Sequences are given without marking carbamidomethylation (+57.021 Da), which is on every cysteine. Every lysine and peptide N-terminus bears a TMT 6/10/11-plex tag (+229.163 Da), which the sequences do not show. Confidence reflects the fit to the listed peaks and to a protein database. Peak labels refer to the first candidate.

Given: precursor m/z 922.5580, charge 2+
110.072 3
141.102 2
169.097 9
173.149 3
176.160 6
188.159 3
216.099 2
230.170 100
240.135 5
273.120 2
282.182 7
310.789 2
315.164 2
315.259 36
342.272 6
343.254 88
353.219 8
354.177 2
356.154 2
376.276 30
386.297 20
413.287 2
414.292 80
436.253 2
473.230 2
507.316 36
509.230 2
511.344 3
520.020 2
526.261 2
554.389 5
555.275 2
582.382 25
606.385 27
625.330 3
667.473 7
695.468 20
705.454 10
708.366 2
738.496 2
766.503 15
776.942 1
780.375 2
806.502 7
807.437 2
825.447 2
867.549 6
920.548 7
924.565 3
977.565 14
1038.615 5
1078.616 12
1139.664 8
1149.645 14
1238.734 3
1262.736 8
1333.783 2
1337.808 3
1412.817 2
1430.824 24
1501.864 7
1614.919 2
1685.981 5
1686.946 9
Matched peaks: 376.276 = y1 +K, 507.316 = y2 +M, 606.385 = y3 +V, 705.454 = y4 +V, 806.502 = y5 +T, 920.548 = y6 +N, 977.565 = y7 +G, 1078.616 = y8 +T, 1149.645 = y9 +A, 1262.736 = y10 +L, 1333.783 = y11 +A, 1430.824 = y12 +P, 1501.864 = y13 +A, 343.254 = b1 +L, 414.292 = b2 +A, 511.344 = b3 +P, 582.382 = b4 +A, 695.468 = b5 +L, 766.503 = b6 +A, 867.549 = b7 +T, 924.565 = b8 +G, 1038.615 = b9 +N, 1139.664 = b10 +T, 1238.734 = b11 +V, 1337.808 = b12 +V, 1412.817 = y12-H2O, 315.259 = a1, 386.297 = a2, 554.389 = a4, 667.473 = a5, 141.102 = internal AP-CO, 169.097 = internal AP, 216.099 = internal NT, 240.135 = internal APA, 273.120 = internal TGN, 282.182 = internal PAL, 315.164 = internal NTV, 353.219 = internal APAL, 230.170 = tag ion
Likeliest peptide: LAPALATGNTVVMK (0.99)
Precursor error: +0.4 ppm
Intensity explained: 91%
Bonds covered: 13 of 13
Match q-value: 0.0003
Protein: Aldehyde dehydrogenase X, mitochondrial (ALDH1B1, P30837)
Protein positions: 196-209

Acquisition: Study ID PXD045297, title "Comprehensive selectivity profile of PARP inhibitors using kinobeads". The biological material was derived from Homo sapiens. Experimental condition: material: lysate mix of HEK293, K-562, HepG2 cells and placenta; method: kinobeads pull-down, TMT labelled. Proteins were digested with trypsin.